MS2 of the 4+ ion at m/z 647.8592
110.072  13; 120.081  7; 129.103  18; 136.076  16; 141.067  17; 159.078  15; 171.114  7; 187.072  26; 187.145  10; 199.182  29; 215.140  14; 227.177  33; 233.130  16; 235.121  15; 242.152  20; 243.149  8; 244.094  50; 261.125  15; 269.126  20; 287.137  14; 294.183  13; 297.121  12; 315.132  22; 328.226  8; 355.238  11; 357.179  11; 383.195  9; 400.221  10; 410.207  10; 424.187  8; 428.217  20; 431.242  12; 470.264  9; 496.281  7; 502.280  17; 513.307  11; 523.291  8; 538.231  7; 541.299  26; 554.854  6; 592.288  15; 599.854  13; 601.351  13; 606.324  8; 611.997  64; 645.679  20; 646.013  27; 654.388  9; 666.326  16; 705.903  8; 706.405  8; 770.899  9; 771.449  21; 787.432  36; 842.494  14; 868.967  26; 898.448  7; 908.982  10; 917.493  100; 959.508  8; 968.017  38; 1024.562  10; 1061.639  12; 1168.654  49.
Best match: ADGALLITPYYNKPTQAGLVAHFK [99%]
Theoretical neutral mass: 2587.3799 Da
Precursor mass error: +10.7 ppm
Explained intensity: 87%
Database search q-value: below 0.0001
Observed mass: 2587.408 Da
Order taken from the database: A1-D2, N12-K13, P14-Q16, G18-L19, F23-K24
Fragment annotation: 110.072 immonium H; 120.081 immonium F; 129.103 y1-18; 136.076 immonium Y; 159.078 a2; 171.114 int. GL; 187.072 b2; 187.145 int. IT-28; 199.182 int. LL-28; 215.140 int. IT; 227.177 int. LL; 233.130 int. PY-28; 242.152 int. GAL; 243.149 int. NK; 244.094 b3; 261.125 int. PY; 287.137 a4; 294.183 y2; 297.121 b4-18; 315.132 b4; 328.226 int. LIT; 355.238 int. GALL; 357.179 int. DGAL; 400.221 a5; 410.207 b5-18; 424.187 int. PYY; 428.217 b5; 431.242 y3; 502.280 y4; 513.307 a6; 523.291 b6-18; 538.231 int. PYYN; 541.299 b6; 601.351 y5; 611.997 y16(3+); 645.679 y17(3+); 646.013 y17(3+) M+1; 654.388 b7; 666.326 int. PYYNK; 705.903 y13(2+); 706.405 y13(2+) M+1; 771.449 y7; 787.432 y14(2+); 842.494 y8; 868.967 y15(2+); 908.982 y16-17(2+); 917.493 y16(2+); 959.508 y17-17(2+); 968.017 y17(2+); 1024.562 y18(2+); 1168.654 y11

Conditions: Recorded for this sample: material: cells; genotype: wild type; treatment: electron donor: methanol; dose: 20 mM; medium: sulfate basal medium with cobalt and vitamin B12; time: mid-exponential phase. Digested with trypsin. Mass spectrometer: Orbitrap Exploris 480. Fragmentation method: HCD.